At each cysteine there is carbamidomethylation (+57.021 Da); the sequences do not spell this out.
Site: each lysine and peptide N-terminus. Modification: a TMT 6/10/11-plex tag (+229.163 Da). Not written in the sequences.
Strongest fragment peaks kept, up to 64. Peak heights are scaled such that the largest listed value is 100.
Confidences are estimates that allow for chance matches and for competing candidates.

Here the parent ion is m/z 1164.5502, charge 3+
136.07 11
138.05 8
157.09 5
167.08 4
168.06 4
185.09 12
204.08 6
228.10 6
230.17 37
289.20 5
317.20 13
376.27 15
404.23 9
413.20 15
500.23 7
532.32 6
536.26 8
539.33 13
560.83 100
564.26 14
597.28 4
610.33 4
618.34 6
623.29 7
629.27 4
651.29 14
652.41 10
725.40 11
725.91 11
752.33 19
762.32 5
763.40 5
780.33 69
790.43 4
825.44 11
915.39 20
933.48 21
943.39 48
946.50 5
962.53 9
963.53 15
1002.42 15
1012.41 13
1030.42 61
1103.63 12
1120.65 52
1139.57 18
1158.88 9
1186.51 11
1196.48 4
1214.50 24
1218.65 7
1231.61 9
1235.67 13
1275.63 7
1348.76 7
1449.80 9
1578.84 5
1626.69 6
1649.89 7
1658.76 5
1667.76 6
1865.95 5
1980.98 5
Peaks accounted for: 136.07 = Imm-Y, 157.09 = int(SP-28), 167.08 = int(SP-18), 185.09 = int(SP), 230.17 = whole tag, 289.20 = a1, 317.20 = b1, 376.27 = y1, 404.23 = b2, 413.20 = int(PSLD), 500.23 = int(PSLDS), 532.32 = y7^2, 536.26 = a3, 539.33 = y2, 560.83 = y8^2, 564.26 = b3, 597.28 = int(PSPSLD), 618.34 = y9^2, 623.29 = a4, 629.27 = int(PSLDSE), 651.29 = b4, 652.41 = y3, 725.40 = y11^2, 725.91 = y11^2 iso1, 752.33 = a5, 762.32 = b5-18, 780.33 = b5, 825.44 = y13^2, 915.39 = a6, 933.48 = y15^2, 943.39 = b6, 1002.42 = a7, 1012.41 = b7-18, 1030.42 = b7, 1103.63 = y8-17, 1120.65 = y8, 1139.57 = y19^2, 1158.88 = precursor-17^3, 1186.51 = a9, 1196.48 = b9-18, 1214.50 = b9, 1218.65 = y9-17, 1231.61 = y21^2, 1235.67 = y9, 1348.76 = y10, 1449.80 = y11, 1578.84 = y12, 1626.69 = b13, 1649.89 = y13, 1865.95 = y15, 1980.98 = y16
ID: SSCSEYSPSPSLDSEAETLDGGPTRLYK
Assignment confidence: 99%
Molecular formula: C143[13C]8H237N35[15N]2O55S
Calculated monoisotopic mass: 3490.6816 Da
Mass error: -15.1 ppm
Bond coverage: 20 of 27
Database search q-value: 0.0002
Protein: Protein bassoon (Bsn, O88737)
Protein positions: 1131-1158
Order not fixed by the main ion series: P8-S9, P10-L12, S14-E15, G22-R25

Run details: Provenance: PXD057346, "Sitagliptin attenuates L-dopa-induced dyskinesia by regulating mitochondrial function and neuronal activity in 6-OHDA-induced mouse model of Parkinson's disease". The sample was sourced from Mus musculus. Sample conditions: run type: fraction series; material: striatum; mixed conditions: vehicle + L-dopa and sitagliptin + L-dopa; fraction: fraction 09. The sample was digested using trypsin. Spectra were recorded on Orbitrap Exploris 240 using HCD fragmentation.